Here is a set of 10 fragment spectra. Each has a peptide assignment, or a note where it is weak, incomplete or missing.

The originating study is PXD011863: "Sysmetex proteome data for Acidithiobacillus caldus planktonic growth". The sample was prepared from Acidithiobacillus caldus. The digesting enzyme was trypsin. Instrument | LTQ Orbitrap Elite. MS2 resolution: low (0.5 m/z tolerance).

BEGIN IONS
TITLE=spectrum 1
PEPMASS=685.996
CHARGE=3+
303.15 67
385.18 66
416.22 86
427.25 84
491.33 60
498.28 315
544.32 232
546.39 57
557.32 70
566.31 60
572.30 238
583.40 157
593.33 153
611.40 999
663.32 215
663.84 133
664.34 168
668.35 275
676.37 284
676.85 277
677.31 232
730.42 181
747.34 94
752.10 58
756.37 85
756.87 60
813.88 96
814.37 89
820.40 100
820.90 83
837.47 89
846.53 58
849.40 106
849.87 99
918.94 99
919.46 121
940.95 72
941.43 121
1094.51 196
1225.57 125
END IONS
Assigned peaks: y2 +QR = 303.15 | y3 +I = 416.22 | y4 +Q = 544.32 | y5 +W = 730.42 | y13++ = 837.47 | y14++ +Y = 918.94 | b11++ = 663.32 | b12++ +W = 756.37 | b13++ +Q = 820.40 | b15++ +IQ = 941.43 | b12-H2O++ = 747.34
Peptide: FAYQRQEESDAWQIQR isolated at M+1 (confidence 0.99)
Mods: none; Elemental formula: C90H131N27O29; Theoretical neutral mass: 2053.9606 Da; Bonds covered: 7 of 15; Neutral mass: 2054.966 Da (M+1 peak)

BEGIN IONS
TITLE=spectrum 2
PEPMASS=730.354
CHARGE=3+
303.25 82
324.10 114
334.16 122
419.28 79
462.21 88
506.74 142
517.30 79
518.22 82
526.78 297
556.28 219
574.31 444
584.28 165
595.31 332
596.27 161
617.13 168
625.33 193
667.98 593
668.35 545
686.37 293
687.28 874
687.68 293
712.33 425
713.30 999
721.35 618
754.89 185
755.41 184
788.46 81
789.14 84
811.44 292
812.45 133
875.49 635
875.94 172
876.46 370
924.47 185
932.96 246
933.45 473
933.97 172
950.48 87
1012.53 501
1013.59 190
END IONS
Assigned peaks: y2 +RK = 303.25 | y4 +YE = 595.31 | y7 +LTD = 924.47 | y9++ +DK = 584.28 | y13++ = 754.89 | y15++ +Q[+0.9840]I = 875.94 | y16++ +D = 933.45 | y17+++ +H = 668.35 | b3 +DAH = 324.10 | b15-H2O++ = 789.14 | y6 or y14++ = 811.44 | y4 13C = 596.27
Peptide: DAHDQ[+0.9840]IAAQADKLTDYERK (confidence 0.45) / DAHDQIAAQ[+0.9840]ADKLTDYERK (confidence 0.40)
Neutral mass: 2188.040 Da

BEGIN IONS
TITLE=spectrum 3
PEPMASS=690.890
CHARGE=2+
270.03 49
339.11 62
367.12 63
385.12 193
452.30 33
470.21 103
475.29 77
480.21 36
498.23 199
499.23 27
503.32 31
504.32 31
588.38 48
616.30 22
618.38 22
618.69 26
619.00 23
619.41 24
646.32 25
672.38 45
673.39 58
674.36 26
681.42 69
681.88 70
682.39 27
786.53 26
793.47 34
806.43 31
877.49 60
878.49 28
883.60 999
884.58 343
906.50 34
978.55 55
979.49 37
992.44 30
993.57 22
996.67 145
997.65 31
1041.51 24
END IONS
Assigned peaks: y5 = 475.29 | y6 +I = 588.38 | y8 +VV = 786.53 | y9 +P = 883.60 | y10 +I = 996.67 | b3 +PGD = 270.03 | b4 +D = 385.12 | b5 +I = 498.23 | b8 +PVV = 793.47 | b9 +I = 906.50 | y10-H2O = 978.55 | b4-H2O = 367.12 | b5-H2O = 480.21 | a5 = 470.21 | parent-H2O++ = 681.88 | b5 13C = 499.23 | y9 13C = 884.58 | y10-H2O 13C = 979.49 | y10 13C = 997.65
Peptide: PGDDIPVVIGSALK (confidence 0.90)
Mods: none; Elemental formula: C62H105N15O20; Theoretical neutral mass: 1379.7660 Da; Bonds covered: 6 of 13; Neutral mass: 1379.765 Da

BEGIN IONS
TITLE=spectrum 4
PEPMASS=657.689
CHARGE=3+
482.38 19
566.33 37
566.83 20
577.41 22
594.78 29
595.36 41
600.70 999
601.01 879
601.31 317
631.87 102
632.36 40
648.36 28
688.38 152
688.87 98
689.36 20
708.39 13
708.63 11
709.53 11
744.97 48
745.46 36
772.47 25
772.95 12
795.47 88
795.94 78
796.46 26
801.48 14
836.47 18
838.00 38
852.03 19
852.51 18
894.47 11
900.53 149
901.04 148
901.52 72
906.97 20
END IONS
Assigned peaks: y9++ = 566.33 | y10++ +M = 631.87 | y11++ +I = 688.38 | y12++ +L = 744.97 | y13++ +T = 795.47 | y15++ +PI = 900.53 | y15+++ = 600.70 | b6 = 595.36 | b6-H2O = 577.41
Peptide: GLPITLIMPENMSIERR isolated at M+1 (confidence 0.90)
Mods: none; Elemental formula: C85H148N24O25S2; Theoretical neutral mass: 1969.0489 Da; Bonds covered: 6 of 16; Neutral mass: 1970.045 Da (M+1 peak)

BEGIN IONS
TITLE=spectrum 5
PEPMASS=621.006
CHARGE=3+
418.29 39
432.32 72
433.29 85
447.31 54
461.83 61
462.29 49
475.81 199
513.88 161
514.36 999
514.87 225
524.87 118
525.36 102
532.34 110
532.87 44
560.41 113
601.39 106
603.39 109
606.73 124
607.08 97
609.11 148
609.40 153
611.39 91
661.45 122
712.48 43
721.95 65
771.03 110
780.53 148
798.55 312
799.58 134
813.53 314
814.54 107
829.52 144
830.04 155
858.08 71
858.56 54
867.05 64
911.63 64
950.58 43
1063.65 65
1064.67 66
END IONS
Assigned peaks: y6 = 560.41 | y7 +T = 661.45 | y8 +H = 798.55 | y9 +L = 911.63 | y10++ +H = 524.87 | b8 = 813.53 | b9 +H = 950.58 | b9++ = 475.81 | b10 +L = 1063.65 | b10++ = 532.34 | b16++ = 829.52 | b17++ +G = 858.08 | y9-H2O++ = 447.31 | b15-H2O++ = 771.03 | y8 13C = 799.58 | b8 13C = 814.54
Peptide: [+43.0058]-ALRLSGGDHLHTGTVVGK (confidence 0.35)
Neutral mass: 1859.996 Da

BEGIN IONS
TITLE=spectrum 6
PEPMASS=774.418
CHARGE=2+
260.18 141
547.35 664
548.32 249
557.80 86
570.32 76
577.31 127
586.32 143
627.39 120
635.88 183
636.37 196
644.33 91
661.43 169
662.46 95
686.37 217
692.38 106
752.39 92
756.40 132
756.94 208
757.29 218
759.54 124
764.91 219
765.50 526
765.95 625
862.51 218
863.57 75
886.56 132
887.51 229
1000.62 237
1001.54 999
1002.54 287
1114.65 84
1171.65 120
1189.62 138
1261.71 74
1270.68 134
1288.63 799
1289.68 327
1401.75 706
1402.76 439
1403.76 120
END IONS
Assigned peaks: y2 +IK = 260.18 | y5 +TSV = 547.35 | y8 +SLD = 862.51 | b6 = 686.37 | b8 +SL = 886.56 | b9 +D = 1001.54 | b11 +TS = 1189.62 | b12 +V = 1288.63 | b13 +I = 1401.75 | y6-H2O = 644.33 | b7-NH3 = 756.40 | b11-H2O = 1171.65 | b12-H2O = 1270.68 | parent-H2O++ = 765.50 | y5 13C = 548.32 | y8 13C = 863.57 | b9 13C = 1002.54 | b12 13C = 1289.68 | b13 13C = 1402.76
Peptide: SRQ[+0.9840]IAESLDTSVIK (confidence 0.95)
Mods: deamidation on Q3; Elemental formula: C65H114N18O25; Theoretical neutral mass: 1546.8203 Da; Bonds covered: 6 of 13; Neutral mass: 1546.821 Da

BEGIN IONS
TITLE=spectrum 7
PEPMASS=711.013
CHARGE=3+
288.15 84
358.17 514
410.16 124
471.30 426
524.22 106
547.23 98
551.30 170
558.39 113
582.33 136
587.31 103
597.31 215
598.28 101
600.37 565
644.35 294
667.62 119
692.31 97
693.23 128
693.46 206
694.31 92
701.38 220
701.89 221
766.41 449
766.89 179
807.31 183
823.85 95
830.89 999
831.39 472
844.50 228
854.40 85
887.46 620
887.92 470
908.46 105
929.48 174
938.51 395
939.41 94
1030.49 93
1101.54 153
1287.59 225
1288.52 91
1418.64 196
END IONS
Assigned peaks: y4 = 358.17 | y5 +L = 471.30 | y6 +E = 600.37 | y8 +ML = 844.50 | y10 +GE = 1030.49 | y11++ +Y = 597.31 | b7 = 807.31 | b8 +M = 938.51 | b9 +Y = 1101.54 | b9++ = 551.30 | b11 +GE = 1287.59 | b11++ = 644.35 | b12 +M = 1418.64 | b13++ +L = 766.41 | b14++ +E = 830.89 | b15++ +L = 887.46 | y6-H2O = 582.33 | b8 13C = 939.41 | b11 13C = 1288.52
Peptide: [+43.0058]-IHGLEDVMYGEMLELPGGK (confidence 0.35)
Neutral mass: 2130.017 Da

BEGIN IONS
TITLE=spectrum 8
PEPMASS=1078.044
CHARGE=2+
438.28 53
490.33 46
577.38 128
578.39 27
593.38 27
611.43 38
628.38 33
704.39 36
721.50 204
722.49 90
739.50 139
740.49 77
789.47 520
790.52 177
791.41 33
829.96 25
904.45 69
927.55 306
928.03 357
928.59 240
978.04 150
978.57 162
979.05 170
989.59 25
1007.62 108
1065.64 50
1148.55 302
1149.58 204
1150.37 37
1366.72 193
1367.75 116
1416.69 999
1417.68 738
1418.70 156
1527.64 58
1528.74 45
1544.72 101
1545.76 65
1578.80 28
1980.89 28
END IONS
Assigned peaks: y4 = 490.33 | y5 +S = 577.38 | y7 +PD = 789.47 | y8 +D = 904.45 | y10 +PF = 1148.55 | y13 +PGN = 1416.69 | y14 +Q = 1544.72 | y17++ +PVL = 927.55 | y18++ +T = 978.04 | b6 = 611.43 | b7 +Q = 739.50 | b10 +PGN = 1007.62 | b13 +PFD = 1366.72 | b15 +PD = 1578.80 | b19 = 1980.89 | y14-NH3 = 1527.64 | b6-H2O = 593.38 | b7-H2O = 721.50 | b10-H2O = 989.59 | y5 13C = 578.39 | b7 13C = 740.49 | y7 13C = 790.52 | y10 13C = 1149.58 | b13 13C = 1367.75 | y13 13C = 1417.68 | y14-NH3 13C = 1528.74 | y14 13C = 1545.76
Peptide: SITPVLQPGNPFDPDSPFAR (confidence 0.99)
Mods: none; Elemental formula: C98H147N25O30; Theoretical neutral mass: 2154.0746 Da; Bonds covered: 10 of 19; Neutral mass: 2154.073 Da

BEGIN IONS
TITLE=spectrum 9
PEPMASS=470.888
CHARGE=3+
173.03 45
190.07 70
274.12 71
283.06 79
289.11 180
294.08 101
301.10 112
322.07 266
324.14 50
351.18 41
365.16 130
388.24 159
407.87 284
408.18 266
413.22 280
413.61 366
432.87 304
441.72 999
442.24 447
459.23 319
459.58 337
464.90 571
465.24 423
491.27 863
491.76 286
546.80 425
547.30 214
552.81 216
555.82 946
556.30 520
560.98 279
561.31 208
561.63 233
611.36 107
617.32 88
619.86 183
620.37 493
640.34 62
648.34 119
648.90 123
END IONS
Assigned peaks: y3 +GGR = 289.11 | y4 +V = 388.24 | y8++ = 441.72 | y9++ +V = 491.27 | y10++ +E = 555.82 | y11++ +Q = 619.86 | y12++ +G = 648.34 | y12+++ = 432.87 | b2 +N[+0.9840]G = 173.03 | b3 +Q = 301.10 | b6++ +EVG = 294.08 | b10++ = 561.63 | b3-H2O = 283.06 | b10-H2O++ = 552.81 | y7++ or y11+++ = 413.61 | parent-H2O+++ = 464.90
Peptide: N[+0.9840]GQEVGHYHVGGR (confidence 0.85) / NGQ[+0.9840]EVGHYHVGGR (confidence 0.15)
Mods: deamidation on N1; Elemental formula: C59H87N21O20; Theoretical neutral mass: 1409.6436 Da; Bonds covered: 8 of 12; Neutral mass: 1409.642 Da

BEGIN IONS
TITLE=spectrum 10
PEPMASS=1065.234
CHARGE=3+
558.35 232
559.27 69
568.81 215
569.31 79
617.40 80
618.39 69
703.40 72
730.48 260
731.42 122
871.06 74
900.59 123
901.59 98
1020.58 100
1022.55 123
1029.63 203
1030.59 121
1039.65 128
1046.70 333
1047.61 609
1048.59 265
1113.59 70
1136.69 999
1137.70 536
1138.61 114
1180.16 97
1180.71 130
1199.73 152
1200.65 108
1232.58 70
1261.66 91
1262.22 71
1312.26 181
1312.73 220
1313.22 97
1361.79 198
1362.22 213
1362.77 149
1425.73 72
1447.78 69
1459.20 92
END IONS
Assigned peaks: y5 = 558.35 | y7 +GD = 730.48 | y10 +PLV = 1039.65 | y11 +P = 1136.69 | y11++ = 568.81 | y20+++ = 703.40 | y22++ +N[+0.9840]H = 1180.16 | y24++ +TY = 1312.26 | y25++ +V = 1362.22 | b19++ = 1029.63 | b23++ = 1232.58 | y10-NH3 = 1022.55 | y21-H2O++ = 1113.59 | b19-H2O++ = 1020.58 | y23++ or b24++ = 1261.66 | y5 13C = 559.27 | y7 13C = 731.42 | y11 13C = 1137.70
Peptide: SGDVIVTYN[+0.9840]HIPIYSVGQLPPLVGDTRPGK (confidence 0.40) / SGDVIVTYNHIPIYSVGQ[+0.9840]LPPLVGDTRPGK (confidence 0.40)
Neutral mass: 3192.680 Da